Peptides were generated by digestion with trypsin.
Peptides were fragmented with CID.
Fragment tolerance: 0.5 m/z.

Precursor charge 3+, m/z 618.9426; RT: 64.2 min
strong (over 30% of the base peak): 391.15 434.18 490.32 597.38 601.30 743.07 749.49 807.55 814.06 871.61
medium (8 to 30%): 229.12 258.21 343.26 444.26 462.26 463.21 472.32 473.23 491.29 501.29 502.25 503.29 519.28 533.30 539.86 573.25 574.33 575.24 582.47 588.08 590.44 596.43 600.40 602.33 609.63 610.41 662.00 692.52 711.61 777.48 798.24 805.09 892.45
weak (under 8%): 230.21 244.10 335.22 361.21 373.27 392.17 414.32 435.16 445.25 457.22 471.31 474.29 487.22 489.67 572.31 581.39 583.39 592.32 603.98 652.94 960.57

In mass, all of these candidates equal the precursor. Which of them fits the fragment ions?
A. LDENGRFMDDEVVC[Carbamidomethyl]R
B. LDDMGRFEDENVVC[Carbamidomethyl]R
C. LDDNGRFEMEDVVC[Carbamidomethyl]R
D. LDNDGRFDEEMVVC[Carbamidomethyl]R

Candidate A.

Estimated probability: 99%
Interpreted peaks:
335.22	y2
434.18	y3
533.30	y4
777.48	y6
892.45	y7
692.52	y11++
749.49	y12++
814.06	y13++
871.61	y14++
581.39	y14+++
229.12	b2
472.32	b4
343.26	b6++
539.86	b9++
597.38	b10++
662.00	b11++
711.61	b12++
473.23	b8-H2O++
435.16	y3 13C